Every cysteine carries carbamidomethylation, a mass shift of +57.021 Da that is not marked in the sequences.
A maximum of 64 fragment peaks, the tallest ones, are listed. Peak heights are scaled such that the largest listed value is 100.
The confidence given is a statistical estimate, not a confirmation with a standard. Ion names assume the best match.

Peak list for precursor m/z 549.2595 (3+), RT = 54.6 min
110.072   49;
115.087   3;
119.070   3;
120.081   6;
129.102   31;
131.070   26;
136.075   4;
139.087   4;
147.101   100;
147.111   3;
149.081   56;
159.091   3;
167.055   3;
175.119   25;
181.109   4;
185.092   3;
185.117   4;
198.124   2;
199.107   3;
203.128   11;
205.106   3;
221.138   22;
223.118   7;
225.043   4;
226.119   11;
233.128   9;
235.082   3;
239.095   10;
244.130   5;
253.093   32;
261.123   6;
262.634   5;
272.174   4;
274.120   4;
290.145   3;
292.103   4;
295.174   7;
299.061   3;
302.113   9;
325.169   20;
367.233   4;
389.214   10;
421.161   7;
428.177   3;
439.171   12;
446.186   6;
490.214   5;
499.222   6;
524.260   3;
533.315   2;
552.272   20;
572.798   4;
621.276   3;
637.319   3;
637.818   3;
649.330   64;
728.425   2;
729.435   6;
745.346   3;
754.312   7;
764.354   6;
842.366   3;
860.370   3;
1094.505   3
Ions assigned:
m/z 175.119: y1
m/z 290.145: y2
m/z 389.214: y3
m/z 552.272: y4
m/z 649.330: y5
m/z 325.169: y5²⁺
m/z 764.354: y6
m/z 253.093: b2
m/z 439.171: b3
m/z 754.312: b6
m/z 499.222: b8²⁺
m/z 235.082: b2-H2O
m/z 421.161: b3-H2O
m/z 621.276: b5-H2O
m/z 490.214: b8-H2O²⁺
m/z 233.128: PY-CO internal
m/z 244.130: DK internal
m/z 261.123: PY internal
m/z 274.120: DW-CO internal
m/z 302.113: DW internal
m/z 446.186: SDKD internal
m/z 110.072: imm. H
m/z 136.075: imm. Y
m/z 159.091: imm. W
Candidate: HDWISDKDPYVDR
Confidence in the match: 99%
Mods: none
Formula: C73H104N20O24
Precursor error: +2.1 ppm
Backbone bonds with an ion: 9 of 12
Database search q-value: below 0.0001
Source protein: Uncharacterized protein (CHLRE_10g424250v5, A8ICC1)
Residues whose order the peaks leave open: H1-D2, I4-D6

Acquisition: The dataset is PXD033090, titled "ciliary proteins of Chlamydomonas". Sample organism: Chlamydomonas reinhardtii. Sample details: strain: 21gr (CC-1690, mt+); genotype: wild type; material: cilia. Enzymatic digestion was performed using trypsin. The measurements used Q Exactive HF as the mass spectrometer and HCD for fragmentation.